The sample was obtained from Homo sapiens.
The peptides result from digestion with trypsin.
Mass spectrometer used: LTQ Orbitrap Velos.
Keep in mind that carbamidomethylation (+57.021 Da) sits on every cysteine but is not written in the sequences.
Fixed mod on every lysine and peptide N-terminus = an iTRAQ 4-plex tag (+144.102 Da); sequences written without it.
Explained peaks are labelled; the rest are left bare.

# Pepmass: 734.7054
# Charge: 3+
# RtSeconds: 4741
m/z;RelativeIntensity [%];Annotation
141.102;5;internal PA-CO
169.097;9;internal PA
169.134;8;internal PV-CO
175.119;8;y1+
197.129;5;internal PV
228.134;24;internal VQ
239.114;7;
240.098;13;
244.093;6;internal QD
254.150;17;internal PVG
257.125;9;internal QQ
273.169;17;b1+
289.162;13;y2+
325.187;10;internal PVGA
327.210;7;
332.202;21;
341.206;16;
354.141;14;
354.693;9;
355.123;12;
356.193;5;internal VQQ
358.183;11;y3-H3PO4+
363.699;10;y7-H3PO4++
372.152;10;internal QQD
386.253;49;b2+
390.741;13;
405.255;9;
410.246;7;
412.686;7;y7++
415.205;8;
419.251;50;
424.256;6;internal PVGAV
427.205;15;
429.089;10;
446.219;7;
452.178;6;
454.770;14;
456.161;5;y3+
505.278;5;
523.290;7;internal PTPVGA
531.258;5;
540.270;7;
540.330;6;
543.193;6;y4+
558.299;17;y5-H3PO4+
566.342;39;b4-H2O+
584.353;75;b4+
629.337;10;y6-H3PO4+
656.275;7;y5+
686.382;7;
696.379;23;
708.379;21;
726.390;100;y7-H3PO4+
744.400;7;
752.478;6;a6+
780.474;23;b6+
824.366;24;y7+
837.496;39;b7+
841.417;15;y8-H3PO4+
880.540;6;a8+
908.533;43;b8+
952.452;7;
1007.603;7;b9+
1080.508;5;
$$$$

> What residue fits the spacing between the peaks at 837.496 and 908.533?
Here the gap is 71.037, a match for alanine (A) with its residue mass of 71.037.

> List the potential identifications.
QLPTPVGAVQQDPALSS[Phospho]NR
Chance of being right: 98%
Other candidates: nothing close

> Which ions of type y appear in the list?
y1, y2, y3, y4, y5 and y7.

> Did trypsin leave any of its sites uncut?
None were missed.